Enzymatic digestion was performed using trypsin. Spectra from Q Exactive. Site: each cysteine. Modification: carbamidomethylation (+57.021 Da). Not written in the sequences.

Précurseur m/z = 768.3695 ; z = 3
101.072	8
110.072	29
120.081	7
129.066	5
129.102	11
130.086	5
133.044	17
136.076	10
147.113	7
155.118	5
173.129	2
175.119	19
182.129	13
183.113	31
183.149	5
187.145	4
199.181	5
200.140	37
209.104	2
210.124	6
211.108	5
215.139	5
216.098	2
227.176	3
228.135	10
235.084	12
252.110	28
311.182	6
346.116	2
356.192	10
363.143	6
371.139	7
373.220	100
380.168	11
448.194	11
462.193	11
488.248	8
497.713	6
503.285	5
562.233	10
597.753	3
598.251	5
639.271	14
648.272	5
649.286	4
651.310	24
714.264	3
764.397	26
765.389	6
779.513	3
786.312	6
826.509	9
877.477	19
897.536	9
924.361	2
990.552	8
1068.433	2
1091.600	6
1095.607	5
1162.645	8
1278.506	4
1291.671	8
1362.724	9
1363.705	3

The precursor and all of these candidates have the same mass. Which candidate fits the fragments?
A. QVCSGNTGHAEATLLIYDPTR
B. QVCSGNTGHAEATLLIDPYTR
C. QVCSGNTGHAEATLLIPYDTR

QVCSGNTGHAEATLLIYDPTR, choice A. Tally of matched b and y ions: 12 for A, 10 for B and 10 for C.

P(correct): 90%
Fragment annotation:
101.072 a1
110.072 Imm-H
133.044 Imm-C(cam)
136.076 Imm-Y
175.119 y1
187.145 int TL-CO
199.181 int LL-CO
200.140 a2
209.104 int HA
210.124 b2-H2O
211.108 b2-NH3
215.139 int TL
216.098 int NT
227.176 int LL
228.135 b2
356.192 y3-NH3
371.139 b3-NH3
373.220 y3
462.193 b9-H2O^2
488.248 y4
497.713 b10-H2O^2
562.233 b11-H2O^2
597.753 b12-H2O^2
598.251 b12-NH3^2
648.272 b13-H2O^2
651.310 y5
764.397 y6
786.312 b8-H2O
877.477 y7
924.361 b9-NH3
990.552 y8
1091.600 y9
1162.645 y10
1291.671 y11
1362.724 y12